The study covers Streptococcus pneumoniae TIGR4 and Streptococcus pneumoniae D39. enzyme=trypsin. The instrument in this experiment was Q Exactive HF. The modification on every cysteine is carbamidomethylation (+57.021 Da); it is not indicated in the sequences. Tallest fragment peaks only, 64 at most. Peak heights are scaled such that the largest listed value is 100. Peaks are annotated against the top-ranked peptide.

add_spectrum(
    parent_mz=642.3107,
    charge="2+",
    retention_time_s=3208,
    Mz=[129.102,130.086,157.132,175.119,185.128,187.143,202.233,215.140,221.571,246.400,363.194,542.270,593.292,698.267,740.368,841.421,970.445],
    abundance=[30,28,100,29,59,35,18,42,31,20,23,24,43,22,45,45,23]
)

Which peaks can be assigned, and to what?
* 175.119 = y1
* 363.194 = y3
* 593.292 = y5
* 740.368 = y6
* 841.421 = y7
* 970.445 = y8
* 185.128 = b2
* 157.132 = a2

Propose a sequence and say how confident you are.
ALEETFTESTR
Confidence: firm, 99%
Other contenders: none